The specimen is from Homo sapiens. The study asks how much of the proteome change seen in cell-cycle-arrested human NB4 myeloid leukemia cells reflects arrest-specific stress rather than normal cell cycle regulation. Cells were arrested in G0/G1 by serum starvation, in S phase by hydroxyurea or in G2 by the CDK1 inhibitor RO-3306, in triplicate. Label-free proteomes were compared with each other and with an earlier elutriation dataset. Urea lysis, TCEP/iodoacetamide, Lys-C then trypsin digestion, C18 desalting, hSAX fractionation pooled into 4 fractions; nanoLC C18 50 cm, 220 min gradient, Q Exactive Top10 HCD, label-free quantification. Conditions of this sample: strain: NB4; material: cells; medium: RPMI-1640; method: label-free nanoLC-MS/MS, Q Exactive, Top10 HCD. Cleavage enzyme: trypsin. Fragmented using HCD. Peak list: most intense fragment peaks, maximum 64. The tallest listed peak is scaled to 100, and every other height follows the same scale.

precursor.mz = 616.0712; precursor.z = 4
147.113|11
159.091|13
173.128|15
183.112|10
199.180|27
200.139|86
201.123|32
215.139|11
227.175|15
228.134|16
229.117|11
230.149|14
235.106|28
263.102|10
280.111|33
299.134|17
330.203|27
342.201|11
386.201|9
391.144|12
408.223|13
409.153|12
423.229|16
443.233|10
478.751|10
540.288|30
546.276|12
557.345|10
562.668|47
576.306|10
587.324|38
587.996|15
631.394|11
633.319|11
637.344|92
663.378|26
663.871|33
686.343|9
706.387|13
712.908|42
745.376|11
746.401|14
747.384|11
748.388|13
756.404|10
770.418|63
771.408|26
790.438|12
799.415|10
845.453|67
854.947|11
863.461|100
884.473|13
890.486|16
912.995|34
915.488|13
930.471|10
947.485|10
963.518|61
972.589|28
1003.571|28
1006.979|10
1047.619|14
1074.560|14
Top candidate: NIC[Carbamidomethyl]FTVWDVGGQDRIRPLWK picked at isotope +1
ID confidence: strong, 85%
Other possibilities: none in contention
Modifications: carbamidomethylation on C3
Chemical formula: C112H170N32O29S
Calculated monoisotopic mass: 2459.2532 Da
Measured neutral mass: 2460.256 Da (M+1 peak)
Stretches of unproven order: N1-I2, C3-F4, G10-W19
Peak identities:
y1 147.113
immonium W 159.091
a2 200.139
b2 228.134
internal C[Carbamidomethyl]FT-H2O 391.144
internal C[Carbamidomethyl]FT 409.153
y11^2 663.378
y12^2 712.908
y13^2 770.418
y14-NH3^2 854.947
y14^2 863.461
y15^2 912.995
y16^2 963.518